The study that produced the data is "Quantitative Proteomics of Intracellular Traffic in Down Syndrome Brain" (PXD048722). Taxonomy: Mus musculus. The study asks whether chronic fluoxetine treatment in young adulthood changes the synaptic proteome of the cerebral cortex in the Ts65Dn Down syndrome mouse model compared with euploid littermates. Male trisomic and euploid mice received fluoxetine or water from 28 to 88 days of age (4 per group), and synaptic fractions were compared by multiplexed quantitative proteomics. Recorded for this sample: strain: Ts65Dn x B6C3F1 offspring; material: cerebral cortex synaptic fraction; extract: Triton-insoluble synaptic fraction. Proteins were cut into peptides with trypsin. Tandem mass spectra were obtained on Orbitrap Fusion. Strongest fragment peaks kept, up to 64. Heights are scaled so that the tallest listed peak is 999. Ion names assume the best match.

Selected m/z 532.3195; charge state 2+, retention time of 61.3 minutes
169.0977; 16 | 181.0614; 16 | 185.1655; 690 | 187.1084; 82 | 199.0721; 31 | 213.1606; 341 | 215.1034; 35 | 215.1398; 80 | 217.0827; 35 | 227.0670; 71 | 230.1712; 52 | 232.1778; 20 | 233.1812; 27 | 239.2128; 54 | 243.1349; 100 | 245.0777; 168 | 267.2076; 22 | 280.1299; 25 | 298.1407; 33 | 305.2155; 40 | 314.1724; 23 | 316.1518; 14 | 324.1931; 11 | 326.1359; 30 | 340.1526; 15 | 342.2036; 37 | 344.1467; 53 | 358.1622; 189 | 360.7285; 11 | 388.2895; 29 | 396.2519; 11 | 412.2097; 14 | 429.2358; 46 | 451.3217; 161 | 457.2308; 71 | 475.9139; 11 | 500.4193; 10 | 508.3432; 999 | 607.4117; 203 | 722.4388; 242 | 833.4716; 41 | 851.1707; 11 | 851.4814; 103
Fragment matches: 508.3432 = y2; 185.1655 = a2; 213.1606 = b2; 722.4388 = y4; 607.4117 = y3; 358.1622 = int. LED; 245.0777 = int. ED; 451.3217 = y1; 851.4814 = y5; 243.1349 = int. LE; 187.1084 = int. DV-CO; 215.1398 = int. LE-CO; 227.0670 = int. ED-H2O; 457.2308 = b4; 344.1467 = int. EDV; 429.2358 = a4; 833.4716 = y5-H2O; 305.2155 = whole tag; 342.2036 = b3; 217.0827 = int. ED-CO; 215.1034 = int. DV; 326.1359 = int. EDV-H2O; 340.1526 = int. LED-H2O; 324.1931 = b3-H2O
Candidate: VLEDVGK(tmtpro) (almost certain, 98%)
Modifications: a TMTpro tag on K7
Theoretical neutral mass: 1062.6246 Da
Precursor error: -0.1 ppm
Intensity explained: 90%
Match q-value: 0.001
Organism: Mus musculus
Neutral mass: 1062.624 Da
Order not fixed by the main ion series: V1-L2